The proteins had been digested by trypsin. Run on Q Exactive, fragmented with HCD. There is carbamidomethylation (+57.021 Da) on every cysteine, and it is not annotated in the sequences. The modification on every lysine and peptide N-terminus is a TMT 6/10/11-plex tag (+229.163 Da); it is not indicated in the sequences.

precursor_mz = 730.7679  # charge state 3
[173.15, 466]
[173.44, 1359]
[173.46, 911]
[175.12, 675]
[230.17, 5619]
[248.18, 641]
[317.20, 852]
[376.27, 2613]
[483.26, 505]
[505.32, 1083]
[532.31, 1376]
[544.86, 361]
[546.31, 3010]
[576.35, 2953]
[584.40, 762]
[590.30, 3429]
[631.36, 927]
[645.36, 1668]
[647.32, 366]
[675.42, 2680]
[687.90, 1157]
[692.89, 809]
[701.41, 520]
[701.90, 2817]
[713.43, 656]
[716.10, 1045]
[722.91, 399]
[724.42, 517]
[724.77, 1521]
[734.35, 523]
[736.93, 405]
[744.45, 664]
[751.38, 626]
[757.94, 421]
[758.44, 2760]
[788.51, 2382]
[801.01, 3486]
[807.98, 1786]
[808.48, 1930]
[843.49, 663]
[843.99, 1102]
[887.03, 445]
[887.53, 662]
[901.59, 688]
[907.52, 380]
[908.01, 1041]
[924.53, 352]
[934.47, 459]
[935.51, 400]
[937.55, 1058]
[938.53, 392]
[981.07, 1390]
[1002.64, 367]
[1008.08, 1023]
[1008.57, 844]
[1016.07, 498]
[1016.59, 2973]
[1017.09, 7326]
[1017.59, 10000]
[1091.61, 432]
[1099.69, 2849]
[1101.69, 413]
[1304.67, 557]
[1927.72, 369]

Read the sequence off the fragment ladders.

The neutral mass is 2189.282 Da for the 3+ precursor at m/z 730.7679.

We read the y series from the C-terminus, starting from water plus a proton (19.018):
y1 376.27: +357.25 = K(+229.16)
y2 505.32: +129.05 = E
y3 576.35: +71.03 = A
y4 675.42: +99.07 = V
y5 788.51: +113.09 = L/I
y6 901.59: +113.08 = L/I
y7 1002.64: +101.05 = T
y8 1099.69: +97.05 = P
From the final y ion to the full peptide (MH+): 1090.60 = a stretch that the mass alone does not identify

The b-ion series, read from the N-terminus, with a start of 1.007 (one proton):
b1 317.20: +316.19 = S with the terminal +229.16
b 590.30: +273.10 = a gap that may be C(+57.02) + L/I, or S + W (this step gives no order)
b 647.32: +57.02 = G
b 734.35: +87.03 = S
b 1091.61: +357.26 = K(+229.16)

These steps get as far as S<gap 273.10>GSKPTLLVAEK, leaving the gaps open. Read L as L or I.

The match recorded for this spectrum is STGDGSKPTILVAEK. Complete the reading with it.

273.10: TGD, 273.096 by calculation
Total: 2189.288 Da calculated, 2189.282 Da from the precursor.

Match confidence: 99%
Fragment assignments: 230.17: tag ion; 317.20: b1; 376.27: y1; 505.32: y2; 546.31: b7 2+; 576.35: y3; 590.30: b4; 645.36: b9 2+; 647.32: b5; 675.42: y4; 692.89: b10-H2O 2+; 701.90: b10 2+; 724.77: parent-H2O 3+; 734.35: b6; 758.44: b11 2+; 788.51: y5; 801.01: y11 2+; 807.98: b12 2+; 808.48: b12 2+ isotope; 843.49: b13 2+; 843.99: b13 2+ isotope; 887.03: y13 2+; 887.53: y13 2+ isotope; 901.59: y6; 908.01: b14 2+; 937.55: y14 2+; 1002.64: y7; 1091.61: b7; 1099.69: y8